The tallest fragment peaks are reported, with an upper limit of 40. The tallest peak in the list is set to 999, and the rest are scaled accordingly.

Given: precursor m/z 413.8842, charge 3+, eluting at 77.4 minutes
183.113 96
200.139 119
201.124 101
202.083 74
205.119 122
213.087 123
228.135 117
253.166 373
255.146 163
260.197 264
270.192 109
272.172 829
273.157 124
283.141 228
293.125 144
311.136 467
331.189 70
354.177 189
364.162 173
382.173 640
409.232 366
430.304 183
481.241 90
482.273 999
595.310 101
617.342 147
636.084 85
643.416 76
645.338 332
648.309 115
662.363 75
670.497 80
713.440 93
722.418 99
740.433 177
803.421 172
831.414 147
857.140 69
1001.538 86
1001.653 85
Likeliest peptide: LRPDYWHPR (0.99)
Modifications: none
Chemical formula: C58H82N18O13
Calculated monoisotopic mass: 1238.6309 Da
Mass error: -0.1 ppm
Bond coverage: 5 of 8
Protein match: Aspartate-semialdehyde dehydrogenase (asd, Q8KB62)
Residues: 300-308
Species: Chlorobaculum tepidum
Interpreted peaks:
  272.17 y2
  409.23 y3
  205.12 y3++
  595.31 y4
  270.19 b2
  482.27 b4
  645.34 b5
  831.41 b6
  255.15 y2-NH3
  253.17 b2-NH3
  617.34 a5
  803.42 a6
  213.09 PD internal

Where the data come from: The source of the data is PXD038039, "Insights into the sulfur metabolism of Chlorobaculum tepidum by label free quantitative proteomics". Taxon: Chlorobaculum tepidum TLS. For digestion, trypsin was used. Tandem mass spectra were obtained by HCD.